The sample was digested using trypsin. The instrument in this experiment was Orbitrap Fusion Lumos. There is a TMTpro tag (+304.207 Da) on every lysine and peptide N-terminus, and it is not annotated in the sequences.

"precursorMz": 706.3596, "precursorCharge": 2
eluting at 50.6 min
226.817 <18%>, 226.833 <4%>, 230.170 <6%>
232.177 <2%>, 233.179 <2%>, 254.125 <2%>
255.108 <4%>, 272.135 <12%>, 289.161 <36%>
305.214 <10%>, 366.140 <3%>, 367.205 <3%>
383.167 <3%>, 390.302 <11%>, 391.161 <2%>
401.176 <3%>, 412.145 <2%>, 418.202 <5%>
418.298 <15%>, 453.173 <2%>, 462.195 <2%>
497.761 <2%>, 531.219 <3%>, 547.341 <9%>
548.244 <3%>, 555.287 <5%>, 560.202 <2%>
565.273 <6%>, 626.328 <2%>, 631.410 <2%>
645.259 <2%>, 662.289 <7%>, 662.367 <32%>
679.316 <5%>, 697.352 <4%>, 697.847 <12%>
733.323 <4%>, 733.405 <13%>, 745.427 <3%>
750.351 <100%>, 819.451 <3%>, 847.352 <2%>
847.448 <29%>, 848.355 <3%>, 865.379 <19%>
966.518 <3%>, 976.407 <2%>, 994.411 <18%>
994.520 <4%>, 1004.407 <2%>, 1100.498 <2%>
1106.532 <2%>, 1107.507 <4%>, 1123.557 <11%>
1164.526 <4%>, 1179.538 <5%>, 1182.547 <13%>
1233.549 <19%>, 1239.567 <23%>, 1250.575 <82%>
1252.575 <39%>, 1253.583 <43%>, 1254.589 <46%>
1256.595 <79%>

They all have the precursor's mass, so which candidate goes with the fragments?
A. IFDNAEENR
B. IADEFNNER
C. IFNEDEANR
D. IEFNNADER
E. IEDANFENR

(E)
For the b and y ions, the match counts are 7 for A, 7 for B, 6 for C, 4 for D and 13 for E.

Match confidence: confident
Peak identities: 289.161 -> y2 | 418.202 -> y3 | 565.273 -> y4 | 679.316 -> y5 | 750.351 -> y6 | 865.379 -> y7 | 418.298 -> b1 | 547.341 -> b2 | 662.367 -> b3 | 733.405 -> b4 | 847.448 -> b5 | 994.520 -> b6 | 1123.557 -> b7 | 272.135 -> y2-NH3 | 401.176 -> y3-NH3 | 548.244 -> y4-NH3 | 662.289 -> y5-NH3 | 733.323 -> y6-NH3 | 848.355 -> y7-NH3 | 976.407 -> y8-H2O | 1106.532 -> b7-NH3 | 390.302 -> a1 | 819.451 -> a5 | 966.518 -> a6 | 697.352 -> precursor-H2O 2+ | 697.847 -> precursor-NH3 2+ | 391.161 -> int(NFE) | 462.195 -> int(ANFE) | 305.214 -> whole tag